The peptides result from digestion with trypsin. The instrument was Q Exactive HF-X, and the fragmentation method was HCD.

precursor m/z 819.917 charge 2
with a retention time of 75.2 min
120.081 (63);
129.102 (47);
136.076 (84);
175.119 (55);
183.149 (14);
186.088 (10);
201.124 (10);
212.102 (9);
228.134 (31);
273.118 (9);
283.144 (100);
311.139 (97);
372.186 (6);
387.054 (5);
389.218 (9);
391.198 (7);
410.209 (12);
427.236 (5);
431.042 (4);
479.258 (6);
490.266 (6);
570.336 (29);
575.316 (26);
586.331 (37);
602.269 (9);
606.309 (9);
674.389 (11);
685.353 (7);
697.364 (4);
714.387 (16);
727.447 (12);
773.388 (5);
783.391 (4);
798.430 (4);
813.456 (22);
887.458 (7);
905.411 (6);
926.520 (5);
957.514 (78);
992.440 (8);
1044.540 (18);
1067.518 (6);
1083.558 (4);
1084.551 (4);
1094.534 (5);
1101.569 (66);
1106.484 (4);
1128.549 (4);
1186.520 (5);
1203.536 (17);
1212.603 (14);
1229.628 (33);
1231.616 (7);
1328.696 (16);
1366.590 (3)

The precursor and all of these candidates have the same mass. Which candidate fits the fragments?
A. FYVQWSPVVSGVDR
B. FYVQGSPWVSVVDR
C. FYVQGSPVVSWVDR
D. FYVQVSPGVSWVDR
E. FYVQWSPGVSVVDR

B - FYVQGSPWVSVVDR. b and y ions that find a matching peak: 7 for A, 12 for B, 10 for C, 7 for D and 9 for E.

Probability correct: 99%
Fragment annotation: 283.14 (a2) | 311.14 (b2) | 136.08 (imm Y) | 957.51 (y8) | 1101.57 (y10) | 120.08 (imm F) | 175.12 (y1) | 1229.63 (y11) | 228.13 (internal-VQ) | 575.32 (y5) | 1044.54 (y9) | 1328.70 (y12) | 1212.60 (y11-NH3) | 410.21 (b3) | 674.39 (y6) | 186.09 (internal-QG) | 389.22 (y3) | 273.12 (y2-NH3) | 606.31 (y11-H2O^2) | 391.20 (internal-YVQ) | 479.26 (y8^2) | 372.19 (y3-NH3) | 1084.55 (y10-NH3) | 1083.56 (y10-H2O)